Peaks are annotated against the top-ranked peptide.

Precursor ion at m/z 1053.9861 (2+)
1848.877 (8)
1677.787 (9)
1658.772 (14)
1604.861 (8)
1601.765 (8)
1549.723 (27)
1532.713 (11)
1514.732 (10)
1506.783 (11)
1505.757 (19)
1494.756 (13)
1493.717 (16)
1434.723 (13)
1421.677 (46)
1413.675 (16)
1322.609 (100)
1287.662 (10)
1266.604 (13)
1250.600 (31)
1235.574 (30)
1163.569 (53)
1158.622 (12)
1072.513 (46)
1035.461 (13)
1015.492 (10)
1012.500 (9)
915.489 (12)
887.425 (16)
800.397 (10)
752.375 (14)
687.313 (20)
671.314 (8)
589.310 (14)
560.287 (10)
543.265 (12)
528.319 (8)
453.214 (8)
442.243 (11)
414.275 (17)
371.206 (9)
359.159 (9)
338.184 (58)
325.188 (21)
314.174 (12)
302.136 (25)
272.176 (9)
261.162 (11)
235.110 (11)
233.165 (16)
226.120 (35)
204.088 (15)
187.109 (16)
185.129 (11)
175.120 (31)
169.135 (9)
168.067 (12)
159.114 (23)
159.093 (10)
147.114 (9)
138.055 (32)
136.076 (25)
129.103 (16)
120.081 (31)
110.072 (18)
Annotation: y1 (147.114) | y3 (371.206) | y4 (442.243) | y5 (589.310) | y6 (752.375) | y9 (1163.569) | y10 (1250.600) | y11 (1413.675) | y14 (1658.772) | b2 (187.109) | b3 (302.136) | y1-H2O (129.103) | a2 (159.114) | imm H (110.072) | imm F (120.081) | imm Y (136.076) | imm W (159.093)
Putative peptide: SVDFGSTYSPWQYFAHSK, probability 99%
Error: +4.4 ppm
Share of listed intensity explained: 28%
Cleavages seen: 11 of 17
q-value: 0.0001
Observed mass: 2105.958 Da
Order not fixed by the main ion series: S1-V2, G5-T7, P10-Q12, H16-S17

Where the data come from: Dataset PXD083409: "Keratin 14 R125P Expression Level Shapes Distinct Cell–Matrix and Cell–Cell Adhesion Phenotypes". Species sampled: Homo sapiens. Recorded for this sample: material: integrin adhesion complexes from keratinocytes; time: 72 h culture; extract: DTBP-crosslinked integrin adhesion complex isolation, in-gel trypsin digestion. Proteolytic enzyme: trypsin. For these measurements the instrument was Q Exactive HF.